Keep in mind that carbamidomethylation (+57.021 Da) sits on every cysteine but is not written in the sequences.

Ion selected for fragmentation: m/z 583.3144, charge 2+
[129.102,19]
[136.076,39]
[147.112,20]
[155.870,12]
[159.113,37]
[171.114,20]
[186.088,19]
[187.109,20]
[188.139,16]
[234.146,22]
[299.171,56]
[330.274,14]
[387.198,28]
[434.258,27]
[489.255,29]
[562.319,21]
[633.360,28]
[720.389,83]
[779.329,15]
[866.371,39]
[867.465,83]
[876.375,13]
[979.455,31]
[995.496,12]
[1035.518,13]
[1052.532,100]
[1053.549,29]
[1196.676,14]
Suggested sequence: IGQFSAQSLSK (confident, 99%)
Molecular formula: C51H84N14O17
Theoretical neutral mass: 1164.6139 Da
Matched intensity: 64%
Backbone bonds with an ion: 9 of 10
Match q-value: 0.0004
Order not shown by the fragments: S8-L9
Fragment assignments: 129.102 [y1-H2O] | 147.112 [y1] | 171.114 [b2] | 186.088 [int. GQ] | 234.146 [y2] | 299.171 [b3] | 434.258 [y4] | 489.255 [y9-H2O++] | 562.319 [y5] | 633.360 [y6] | 720.389 [y7] | 867.465 [y8] | 995.496 [y9] | 1035.518 [y10-NH3] | 1052.532 [y10]

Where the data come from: Species listed for the study: Ramazzottius varieornatus and Hypsibius exemplaris. Sample details: material: storage cells; treatment: starved 48 h. Digestion was done with trypsin. Acquired on Orbitrap Exploris 480 with HCD.